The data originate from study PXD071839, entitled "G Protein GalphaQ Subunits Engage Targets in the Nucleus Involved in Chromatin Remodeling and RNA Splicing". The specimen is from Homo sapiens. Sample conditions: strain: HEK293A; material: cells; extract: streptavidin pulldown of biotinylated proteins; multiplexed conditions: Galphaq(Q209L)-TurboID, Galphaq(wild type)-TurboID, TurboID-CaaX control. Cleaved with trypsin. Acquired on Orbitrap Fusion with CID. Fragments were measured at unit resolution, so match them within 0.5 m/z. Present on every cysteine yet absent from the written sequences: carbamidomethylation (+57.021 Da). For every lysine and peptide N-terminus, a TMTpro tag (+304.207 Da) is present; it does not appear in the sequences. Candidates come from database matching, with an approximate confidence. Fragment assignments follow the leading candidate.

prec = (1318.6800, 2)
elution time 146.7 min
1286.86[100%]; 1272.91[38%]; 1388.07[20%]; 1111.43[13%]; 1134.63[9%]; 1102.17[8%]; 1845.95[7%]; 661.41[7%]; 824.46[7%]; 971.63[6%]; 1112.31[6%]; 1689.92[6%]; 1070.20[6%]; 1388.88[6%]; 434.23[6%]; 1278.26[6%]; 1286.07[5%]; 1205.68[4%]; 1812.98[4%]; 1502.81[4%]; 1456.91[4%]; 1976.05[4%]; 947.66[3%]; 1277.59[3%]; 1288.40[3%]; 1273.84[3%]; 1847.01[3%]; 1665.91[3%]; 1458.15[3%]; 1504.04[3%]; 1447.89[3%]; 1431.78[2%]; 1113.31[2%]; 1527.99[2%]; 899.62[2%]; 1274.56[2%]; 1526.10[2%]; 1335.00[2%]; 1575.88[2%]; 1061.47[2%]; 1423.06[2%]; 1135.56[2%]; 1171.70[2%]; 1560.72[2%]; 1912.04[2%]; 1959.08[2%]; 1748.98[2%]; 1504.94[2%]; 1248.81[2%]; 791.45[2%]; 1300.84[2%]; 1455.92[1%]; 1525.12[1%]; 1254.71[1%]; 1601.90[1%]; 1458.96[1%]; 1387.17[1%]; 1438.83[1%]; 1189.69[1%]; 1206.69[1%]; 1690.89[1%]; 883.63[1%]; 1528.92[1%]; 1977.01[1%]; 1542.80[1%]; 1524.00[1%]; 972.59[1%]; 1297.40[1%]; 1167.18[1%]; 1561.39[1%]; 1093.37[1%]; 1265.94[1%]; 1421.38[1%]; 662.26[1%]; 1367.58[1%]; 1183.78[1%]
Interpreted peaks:
661.41  y5
824.46  y6 +Y
971.63  y7 +F
1134.63  y8 +Y
1205.68  y9 +A
1447.89  y11 +EL
1575.88  y12 +Q
1689.92  y13 +N
1845.95  y15 +GV
1102.17  y18²⁺ +PM(ox)I
434.23  b1 +E
947.66  b6
1189.69  b8 +NQ
1431.78  b10 +EL
1502.81  b11 +A
1665.91  b12 +Y
1812.98  b13 +F
1976.05  b14 +Y
1171.70  b8-H2O
662.26  y5 13C
972.59  y7 13C
1135.56  y8 13C
1206.69  y9 13C
1690.89  y13 13C
1847.01  y15 13C
1977.01  b14 13C
Putative peptide: EPM(ox)IGVNQELAYFYPELFR (prob. 0.99)
Modifications: oxidation on M3 | Chemical formula: C117[13C]7H183N25[15N]2O34S | Monoisotopic mass: 2635.3317 Da | Mass error: +5.2 ppm | Share of listed intensity explained: 27% | Backbone bonds with an ion: 10 of 18 | Protein match: Alpha-S1-casein (CSN1S1, P02662) | Protein positions: 148-166 | Organism: Bos taurus | Stretches of unproven order: P2-I4, G5-V6, E9-L10, P15-R19